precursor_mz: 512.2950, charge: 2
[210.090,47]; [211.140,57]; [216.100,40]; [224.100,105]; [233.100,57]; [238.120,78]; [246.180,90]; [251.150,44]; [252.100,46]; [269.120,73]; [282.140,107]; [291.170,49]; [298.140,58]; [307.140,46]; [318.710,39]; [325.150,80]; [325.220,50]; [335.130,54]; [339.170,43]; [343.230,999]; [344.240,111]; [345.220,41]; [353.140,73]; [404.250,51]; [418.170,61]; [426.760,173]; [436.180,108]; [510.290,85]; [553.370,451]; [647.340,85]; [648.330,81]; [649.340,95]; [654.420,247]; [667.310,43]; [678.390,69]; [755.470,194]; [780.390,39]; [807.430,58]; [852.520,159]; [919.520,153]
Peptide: NGPTTPIPVK
Estimated confidence: very strong, 99%
PTMs: none | Chemical formula: C46H78N12O14 | Explained intensity: 59% | Backbone bonds with an ion: 6 of 9 | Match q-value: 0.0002 | Protein match: Pyruvate carboxylase, mitochondrial (Pc, P52873) | Position in protein: 510-519 | Residues the ladder does not order: N1-G2, P6-I7, V9-K10
Peak annotations:
y(3): 343.230
y(5): 553.370
y(6): 654.420
y(7): 755.470
y(8)++: 426.760
y(8): 852.520
y(2): 246.180
internal-PTTPI: 510.290
b(3): 269.120
b(4)-NH3: 353.140
y(3)-H2O: 325.220
b(3)-NH3: 252.100
y(6)-H2O++: 318.710

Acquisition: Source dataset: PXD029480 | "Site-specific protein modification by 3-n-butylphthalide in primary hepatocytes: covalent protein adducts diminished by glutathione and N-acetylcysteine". The origin of the sample is Rattus norvegicus. The protease here was trypsin. The experiment used Q Exactive HF-X as its mass spectrometer.